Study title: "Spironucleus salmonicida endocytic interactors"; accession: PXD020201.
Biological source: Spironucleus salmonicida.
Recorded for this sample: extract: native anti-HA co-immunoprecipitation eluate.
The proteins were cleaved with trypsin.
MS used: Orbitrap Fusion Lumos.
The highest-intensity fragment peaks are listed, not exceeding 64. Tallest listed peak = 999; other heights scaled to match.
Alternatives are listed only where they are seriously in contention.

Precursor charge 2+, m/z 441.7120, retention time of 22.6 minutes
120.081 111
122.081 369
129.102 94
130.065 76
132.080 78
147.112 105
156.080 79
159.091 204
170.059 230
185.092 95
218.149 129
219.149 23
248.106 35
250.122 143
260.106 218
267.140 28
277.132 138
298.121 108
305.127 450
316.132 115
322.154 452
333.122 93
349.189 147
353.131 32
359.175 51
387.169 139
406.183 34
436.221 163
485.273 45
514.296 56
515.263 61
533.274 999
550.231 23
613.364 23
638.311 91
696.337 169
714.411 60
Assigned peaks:
y1-H2O	129.102
y1	147.112
W immonium	159.091
int PS	185.092
y2	218.149
y5(2+)	267.140
int PSM-H2O	298.121
int PSM	316.132
a2	322.154
y3	349.189
int PSMA	387.169
y4	436.221
y5-H2O	515.263
y5	533.274
y6	696.337
Best candidate: WYPSMAK (prob. 99%)
Mods: none; Chemical formula: C42H59N9O10S; Precursor mass error: -1.3 ppm; Explained intensity: 55%; Bonds covered: 6 of 6; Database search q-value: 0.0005; Protein match: DNA-dependent ATPase (SS50377_15114, V6LWA5); Residues: 706-712; Residues the ladder does not order: none